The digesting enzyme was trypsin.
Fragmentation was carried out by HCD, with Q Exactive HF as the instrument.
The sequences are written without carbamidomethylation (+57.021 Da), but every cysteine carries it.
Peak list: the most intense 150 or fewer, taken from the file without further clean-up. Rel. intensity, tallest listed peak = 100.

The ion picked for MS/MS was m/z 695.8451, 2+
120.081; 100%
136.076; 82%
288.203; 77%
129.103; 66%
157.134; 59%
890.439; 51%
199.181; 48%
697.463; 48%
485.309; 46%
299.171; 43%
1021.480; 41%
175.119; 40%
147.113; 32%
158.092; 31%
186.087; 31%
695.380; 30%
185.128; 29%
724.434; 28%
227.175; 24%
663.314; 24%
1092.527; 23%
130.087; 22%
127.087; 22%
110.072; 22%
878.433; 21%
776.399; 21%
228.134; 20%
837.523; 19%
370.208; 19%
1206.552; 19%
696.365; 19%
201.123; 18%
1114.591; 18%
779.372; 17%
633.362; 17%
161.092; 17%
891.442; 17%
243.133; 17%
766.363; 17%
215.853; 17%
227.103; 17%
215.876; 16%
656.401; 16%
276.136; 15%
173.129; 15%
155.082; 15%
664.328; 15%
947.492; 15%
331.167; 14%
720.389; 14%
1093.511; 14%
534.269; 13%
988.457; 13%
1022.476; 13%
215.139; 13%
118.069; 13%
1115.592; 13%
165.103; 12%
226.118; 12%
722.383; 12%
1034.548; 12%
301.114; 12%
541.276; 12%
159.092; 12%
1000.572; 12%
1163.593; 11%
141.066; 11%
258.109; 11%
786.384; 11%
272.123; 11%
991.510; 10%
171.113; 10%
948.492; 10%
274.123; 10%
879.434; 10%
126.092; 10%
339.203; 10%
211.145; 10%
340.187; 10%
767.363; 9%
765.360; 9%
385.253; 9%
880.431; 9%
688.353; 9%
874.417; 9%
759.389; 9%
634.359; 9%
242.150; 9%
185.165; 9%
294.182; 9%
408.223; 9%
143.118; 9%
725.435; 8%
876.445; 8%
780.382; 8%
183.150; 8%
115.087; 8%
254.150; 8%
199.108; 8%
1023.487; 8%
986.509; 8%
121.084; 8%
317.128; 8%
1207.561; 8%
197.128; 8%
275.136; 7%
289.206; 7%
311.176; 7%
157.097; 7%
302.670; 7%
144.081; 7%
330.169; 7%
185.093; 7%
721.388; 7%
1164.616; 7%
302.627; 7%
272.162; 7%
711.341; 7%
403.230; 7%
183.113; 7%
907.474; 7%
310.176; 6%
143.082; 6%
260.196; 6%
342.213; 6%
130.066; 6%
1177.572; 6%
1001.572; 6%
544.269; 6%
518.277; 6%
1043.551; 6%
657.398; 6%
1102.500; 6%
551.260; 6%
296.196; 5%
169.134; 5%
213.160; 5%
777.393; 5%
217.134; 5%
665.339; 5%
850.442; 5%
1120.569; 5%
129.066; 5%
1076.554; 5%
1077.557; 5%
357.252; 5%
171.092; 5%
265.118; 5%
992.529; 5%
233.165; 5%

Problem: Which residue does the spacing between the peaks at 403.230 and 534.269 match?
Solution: The peaks are 131.039 apart, matching methionine (M) with residue mass 131.040.

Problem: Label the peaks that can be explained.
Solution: 288.203 y2; 157.134 a2; 890.439 y7; 299.171 b3; 1021.480 y8; 175.119 y1; 158.092 y1-NH3; 185.128 b2; 663.314 y5; 1092.527 y9; 776.399 y6; 370.208 b4; 1206.552 y10; 891.442 y7 13C; 534.269 y4; 988.457 b9; 1022.476 y8 13C; 1023.487 y8 13C2; 317.128 internal-NAM; 1207.561 y10 13C; 289.206 y2 13C; 403.230 y3; 342.213 a4

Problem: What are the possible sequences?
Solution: ALNAMNLEMDLR (99%)